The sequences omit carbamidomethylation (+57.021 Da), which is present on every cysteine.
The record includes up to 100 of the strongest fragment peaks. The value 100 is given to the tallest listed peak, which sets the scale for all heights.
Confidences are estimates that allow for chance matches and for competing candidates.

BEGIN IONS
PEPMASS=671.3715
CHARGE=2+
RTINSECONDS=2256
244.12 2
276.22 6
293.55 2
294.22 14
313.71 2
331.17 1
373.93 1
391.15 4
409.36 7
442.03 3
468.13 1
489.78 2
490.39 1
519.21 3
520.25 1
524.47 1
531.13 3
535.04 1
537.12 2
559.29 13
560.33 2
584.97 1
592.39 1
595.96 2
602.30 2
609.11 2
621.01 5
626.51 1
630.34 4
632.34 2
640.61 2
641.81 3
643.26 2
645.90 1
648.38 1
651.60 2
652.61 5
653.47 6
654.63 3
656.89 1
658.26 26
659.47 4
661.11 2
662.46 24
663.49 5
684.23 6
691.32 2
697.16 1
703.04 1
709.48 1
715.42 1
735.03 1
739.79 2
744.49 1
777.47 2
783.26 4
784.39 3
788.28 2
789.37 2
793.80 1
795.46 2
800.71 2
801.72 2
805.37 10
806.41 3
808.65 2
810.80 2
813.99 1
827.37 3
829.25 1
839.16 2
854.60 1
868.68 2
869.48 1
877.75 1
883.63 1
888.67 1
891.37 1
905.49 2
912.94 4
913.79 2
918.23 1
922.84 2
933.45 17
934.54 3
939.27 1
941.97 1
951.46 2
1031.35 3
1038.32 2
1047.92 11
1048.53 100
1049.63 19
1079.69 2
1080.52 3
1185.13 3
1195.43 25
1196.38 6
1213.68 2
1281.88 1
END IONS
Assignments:
294.22  y2 +FK
684.23  y5 +FQD
783.26  y6 +V
559.29  b5
658.26  b6 +V
805.37  b7 +F
933.45  b8 +Q
1048.53  b9 +D
1195.43  b10 +F
391.15  y3-H2O
519.21  y4-H2O
1031.35  b9-NH3
630.34  a6
662.46  prec-H2O^2
520.25  y4-H2O 13C
560.33  b5 13C
806.41  b7 13C
934.54  b8 13C
1049.63  b9 13C
1196.38  b10 13C
Leading candidate: RFVGVVFQDFK [confident]
Precursor mass error: +3.2 ppm; Species: Trichococcus patagoniensis; Precursor neutral mass: 1340.728 Da; Order not shown by the fragments: R1-V5

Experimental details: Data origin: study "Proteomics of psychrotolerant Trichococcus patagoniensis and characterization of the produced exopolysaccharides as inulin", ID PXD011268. Sample origin: Trichococcus patagoniensis. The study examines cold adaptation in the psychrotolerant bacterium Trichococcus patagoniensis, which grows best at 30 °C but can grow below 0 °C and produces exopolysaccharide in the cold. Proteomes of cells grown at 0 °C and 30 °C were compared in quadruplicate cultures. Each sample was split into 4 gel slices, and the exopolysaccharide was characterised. Conditions of this sample: strain: DSM 18806T; material: cells; treatment: growth at 30 °C; extract: French press lysate, in-gel tryptic digest; fraction: gel slice c. Digestion protease: trypsin. Acquisition details: instrument LTQ Orbitrap, fragmentation CID. MS2 resolution: low (0.5 m/z tolerance).